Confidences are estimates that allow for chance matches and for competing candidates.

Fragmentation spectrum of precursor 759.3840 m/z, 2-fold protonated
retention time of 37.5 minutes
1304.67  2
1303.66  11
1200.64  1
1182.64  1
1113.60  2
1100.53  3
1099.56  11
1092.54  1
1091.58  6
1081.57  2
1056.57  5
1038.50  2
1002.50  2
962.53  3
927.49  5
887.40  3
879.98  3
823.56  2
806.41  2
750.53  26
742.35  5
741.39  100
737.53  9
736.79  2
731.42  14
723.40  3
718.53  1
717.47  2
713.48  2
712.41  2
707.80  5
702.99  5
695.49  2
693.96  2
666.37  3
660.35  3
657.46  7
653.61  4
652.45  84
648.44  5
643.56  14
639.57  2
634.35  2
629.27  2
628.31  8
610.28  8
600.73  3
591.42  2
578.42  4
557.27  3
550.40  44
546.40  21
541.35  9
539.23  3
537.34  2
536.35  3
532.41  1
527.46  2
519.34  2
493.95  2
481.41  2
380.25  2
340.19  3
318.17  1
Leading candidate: LTPDERSKEGSIW (0.99)
Modified residues: none; Precursor mass error: +0.8 ppm; Intensity explained: 37%; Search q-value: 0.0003; Protein match: Vesicular integral-membrane protein VIP36 (LMAN2, Q12907); Location: 90-102; Organism: Homo sapiens; Precursor neutral mass: 1516.753 Da; Termini: one end was not made by the enzyme; Stretches of unproven order: P3-D4, R6-K8, G10-W13
Fragment ions: 652.45: y11 2+, 750.53: parent-H2O 2+, 546.40: y9 2+, 643.56: y11-H2O 2+, 1303.66: y11, 1091.58: y9, 927.49: b8, 702.99: y12 2+, 1056.57: b9, 962.53: y8, 591.42: y5, 1304.67: y11 iso1, 1092.54: y9 iso1

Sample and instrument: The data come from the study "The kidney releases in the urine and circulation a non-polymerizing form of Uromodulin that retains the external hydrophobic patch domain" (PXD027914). Organism(s): Homo sapiens. Experimental condition: method: Orbitrap Fusion Lumos, chymotrypsin digest, CID. Digested with chymotrypsin. These are CID spectra. Expect fragment mass errors of up to 0.5 m/z.